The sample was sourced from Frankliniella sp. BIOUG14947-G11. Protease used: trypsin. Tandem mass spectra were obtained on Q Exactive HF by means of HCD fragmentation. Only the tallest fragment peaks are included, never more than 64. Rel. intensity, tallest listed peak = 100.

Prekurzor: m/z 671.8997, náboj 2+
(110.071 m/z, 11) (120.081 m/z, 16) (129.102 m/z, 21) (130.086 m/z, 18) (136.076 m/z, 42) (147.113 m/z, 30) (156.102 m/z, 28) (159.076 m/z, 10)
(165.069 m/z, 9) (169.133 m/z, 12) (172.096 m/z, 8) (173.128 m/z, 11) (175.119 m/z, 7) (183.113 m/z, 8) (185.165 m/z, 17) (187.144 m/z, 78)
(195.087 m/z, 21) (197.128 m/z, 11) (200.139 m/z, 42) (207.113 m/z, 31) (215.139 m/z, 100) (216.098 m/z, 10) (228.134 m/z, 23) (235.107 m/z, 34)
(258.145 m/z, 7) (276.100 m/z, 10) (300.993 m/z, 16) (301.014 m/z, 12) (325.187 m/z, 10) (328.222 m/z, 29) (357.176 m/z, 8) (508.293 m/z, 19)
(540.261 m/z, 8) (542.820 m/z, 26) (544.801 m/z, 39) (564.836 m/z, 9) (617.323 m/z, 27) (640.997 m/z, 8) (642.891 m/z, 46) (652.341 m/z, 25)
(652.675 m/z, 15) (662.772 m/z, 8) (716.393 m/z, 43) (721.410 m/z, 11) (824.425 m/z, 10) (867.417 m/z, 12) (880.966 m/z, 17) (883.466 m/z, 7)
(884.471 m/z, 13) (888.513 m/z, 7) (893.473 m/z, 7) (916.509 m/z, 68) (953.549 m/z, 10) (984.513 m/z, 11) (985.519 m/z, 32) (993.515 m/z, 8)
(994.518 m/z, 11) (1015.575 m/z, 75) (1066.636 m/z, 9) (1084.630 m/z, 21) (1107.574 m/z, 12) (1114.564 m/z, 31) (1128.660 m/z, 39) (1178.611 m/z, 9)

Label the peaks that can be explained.
y1 +K: 147.113
y5: 617.323
y6 +V: 716.393
y7 +K(lac): 916.509
y8 +V: 1015.575
y8²⁺: 508.293
y9 +I: 1128.660
y9²⁺: 564.836
b2 +TL: 215.139
b3 +I: 328.222
y1-H2O: 129.102
y1-NH3: 130.086
y2-H2O: 258.145
b2-H2O: 197.128
a2: 187.144
internal NL-CO: 200.139
internal NL: 228.134
internal NLE: 357.176

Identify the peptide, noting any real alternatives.
- TLIVK(lac)VNNLEK [good, 90%]

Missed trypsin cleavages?
No site was missed.

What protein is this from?
Paramyosin (LOC113214604, A0A9C6XB10, Frankliniella occidentalis), residues 303 to 313 (shared; other genes: 1).

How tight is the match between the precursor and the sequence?
The error is -1.4 ppm relative to the theoretical m/z of 671.9007.

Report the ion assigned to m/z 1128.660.
At m/z 1128.660: y9, corresponding to the last 9 residues (IVKVNNLEK), charge 1+.